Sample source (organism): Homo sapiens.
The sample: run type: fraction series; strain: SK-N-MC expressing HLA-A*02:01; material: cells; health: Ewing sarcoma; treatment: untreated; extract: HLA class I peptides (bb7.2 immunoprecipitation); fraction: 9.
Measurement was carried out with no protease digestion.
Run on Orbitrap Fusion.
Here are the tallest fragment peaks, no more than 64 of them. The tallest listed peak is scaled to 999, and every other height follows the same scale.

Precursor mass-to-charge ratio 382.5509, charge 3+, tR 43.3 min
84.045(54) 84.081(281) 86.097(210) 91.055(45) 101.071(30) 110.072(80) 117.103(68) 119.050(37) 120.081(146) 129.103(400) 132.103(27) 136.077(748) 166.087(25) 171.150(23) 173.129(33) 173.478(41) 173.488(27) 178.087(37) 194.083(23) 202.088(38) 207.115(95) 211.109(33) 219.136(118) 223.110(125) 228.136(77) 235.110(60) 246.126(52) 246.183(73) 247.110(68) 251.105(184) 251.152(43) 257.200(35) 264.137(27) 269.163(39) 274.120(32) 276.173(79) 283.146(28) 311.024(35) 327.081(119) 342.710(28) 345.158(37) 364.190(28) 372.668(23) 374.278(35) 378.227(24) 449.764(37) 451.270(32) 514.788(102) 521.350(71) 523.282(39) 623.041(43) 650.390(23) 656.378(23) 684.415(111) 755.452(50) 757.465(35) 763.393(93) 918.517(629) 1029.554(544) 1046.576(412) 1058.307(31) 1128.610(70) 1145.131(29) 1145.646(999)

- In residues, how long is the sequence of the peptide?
  Its length is 9 residues.

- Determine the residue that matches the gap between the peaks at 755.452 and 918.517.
  Measured gap 163.065 versus residue mass 163.063: a match to tyrosine (Y).

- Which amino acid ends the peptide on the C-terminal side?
  Residue: valine (V).

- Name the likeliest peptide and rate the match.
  {"VQYAYFKKV": "99%"}

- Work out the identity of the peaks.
  parent+: 1145.646
immonium Y: 136.077
y7+: 918.517
y8-NH3+: 1029.554
y8+: 1046.576
immonium K-NH3: 84.081
immonium F: 120.081
y5+: 684.415
b8++: 514.788
int(YA-CO): 207.115
int(FK): 276.173
b2+: 228.136
y2+: 246.183
y4+: 521.350
int(YA): 235.110
immonium Q-NH3: 84.045
y6+: 755.452
int(KK): 257.200
y3+: 374.278
b2-NH3+: 211.109
immonium Q: 101.071
y5++: 342.710
y6++: 378.227

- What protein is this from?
  DNA replication licensing factor MCM3 (MCM3, P25205), residues 649 to 657.